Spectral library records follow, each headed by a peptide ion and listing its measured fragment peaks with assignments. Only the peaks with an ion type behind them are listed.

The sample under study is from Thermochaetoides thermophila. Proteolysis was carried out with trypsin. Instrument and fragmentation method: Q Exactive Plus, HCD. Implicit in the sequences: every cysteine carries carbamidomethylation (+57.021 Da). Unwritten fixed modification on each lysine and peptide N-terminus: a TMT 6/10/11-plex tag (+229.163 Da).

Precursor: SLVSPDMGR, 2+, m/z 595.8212
158.092/101[y1-NH3]  175.118/277[y1]  215.113/74[y2-NH3]  230.169/359[intact tag]
317.201/173[b1]  346.153/84[y3-NH3]  363.180/1000[y3]  402.290/61[a2]
430.285/236[b2]  501.359/60[a3]  529.353/319[b3]  575.262/77[y5]
586.816/123[p-H2O++]  616.385/340[b4]  662.291/146[y6]  761.359/125[y7]
828.465/986[b6]  874.443/142[y8]  959.503/76[b7]  1016.522/100[b8]
Chance of being right: 99%

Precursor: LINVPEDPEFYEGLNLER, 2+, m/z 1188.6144
175.118/131[y1]  227.102/27[internal-PE]  228.134/23[internal-IN]  230.169/315[intact tag]
315.258/186[a1]  342.127/54[internal-PED]  343.253/480[b1]  374.170/24[internal-PEF]
417.245/22[y3]  428.341/61[a2]  456.337/319[b2]  514.261/25[y4-NH3]
531.287/19[y4]  542.386/82[a3]  570.380/973[b3]  641.453/325[a4]
669.448/546[b4]  701.393/176[y6]  830.437/32[y7]  895.543/41[b6]
1010.569/434[b7]  1140.564/93[y9]  1180.109/72[p-NH3++]  1236.663/43[b9]
1269.610/22[y10]  1349.644/36[y11-NH3]  1366.660/1000[y11]  1481.685/40[y12]
1707.783/249[y14]  1920.890/28[y16]
Chance of being right: 99%